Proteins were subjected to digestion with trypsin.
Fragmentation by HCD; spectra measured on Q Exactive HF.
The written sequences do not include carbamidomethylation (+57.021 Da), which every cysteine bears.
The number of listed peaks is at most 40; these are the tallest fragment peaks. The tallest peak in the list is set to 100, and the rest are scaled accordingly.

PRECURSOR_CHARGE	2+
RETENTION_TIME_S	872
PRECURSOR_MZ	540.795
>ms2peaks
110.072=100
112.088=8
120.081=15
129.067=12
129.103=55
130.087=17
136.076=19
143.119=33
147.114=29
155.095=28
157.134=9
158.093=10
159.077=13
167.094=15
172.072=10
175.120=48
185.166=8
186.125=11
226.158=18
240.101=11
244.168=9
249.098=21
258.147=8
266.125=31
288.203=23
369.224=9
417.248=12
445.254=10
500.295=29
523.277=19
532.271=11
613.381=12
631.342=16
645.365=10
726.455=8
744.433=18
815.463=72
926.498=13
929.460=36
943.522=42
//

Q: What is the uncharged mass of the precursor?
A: Mass (neutral) 1079.575 Da, computed as (m/z − 1.00728) × 2.

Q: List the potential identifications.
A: HQAIVDEIR
ID confidence: confident
Runners-up: none close

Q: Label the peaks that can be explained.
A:
- 110.072: imm(H)
- 112.088: imm(R-NH3)
- 158.093: y1-NH3
- 175.120: y1
- 249.098: b2-NH3
- 266.125: b2
- 288.203: y2
- 417.248: y3
- 532.271: y4
- 631.342: y5
- 744.433: y6
- 815.463: y7
- 926.498: y8-NH3
- 943.522: y8